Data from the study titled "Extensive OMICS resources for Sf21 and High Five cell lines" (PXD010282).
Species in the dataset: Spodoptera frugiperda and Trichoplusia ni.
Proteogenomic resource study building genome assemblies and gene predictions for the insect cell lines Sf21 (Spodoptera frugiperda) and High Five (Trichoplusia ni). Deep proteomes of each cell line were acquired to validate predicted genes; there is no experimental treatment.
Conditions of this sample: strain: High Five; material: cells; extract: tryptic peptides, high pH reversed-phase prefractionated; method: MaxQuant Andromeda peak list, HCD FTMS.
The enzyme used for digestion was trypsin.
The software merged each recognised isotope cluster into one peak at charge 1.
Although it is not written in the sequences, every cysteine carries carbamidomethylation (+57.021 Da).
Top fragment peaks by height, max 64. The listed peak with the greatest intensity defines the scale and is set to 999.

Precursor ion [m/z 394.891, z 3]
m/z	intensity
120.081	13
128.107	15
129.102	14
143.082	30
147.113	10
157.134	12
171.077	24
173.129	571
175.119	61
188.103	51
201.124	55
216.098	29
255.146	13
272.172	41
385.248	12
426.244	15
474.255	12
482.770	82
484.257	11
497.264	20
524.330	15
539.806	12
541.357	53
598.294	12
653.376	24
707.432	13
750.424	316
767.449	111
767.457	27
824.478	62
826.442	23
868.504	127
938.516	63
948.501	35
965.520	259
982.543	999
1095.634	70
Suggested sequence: SLNTPERLPR, 99%
Modifications: none | Backbone bonds with an ion: 7 of 9 | Measured neutral mass: 1181.651 Da | Order not shown by the fragments: P5-E6, R7-L8
Annotated peaks: 175.119: y1, 272.172: y2, 541.357: y4, 767.449: y6, 868.504: y7, 982.543: y8, 1095.634: y9, 201.124: b2, 255.146: y2-NH3, 524.330: y4-NH3, 653.376: y5-NH3, 750.424: y6-NH3, 426.244: y7-NH3++, 965.520: y8-NH3, 482.770: y8-H2O++, 539.806: y9-NH3++, 173.129: a2, 188.103: internal-NT-CO, 216.098: internal-NT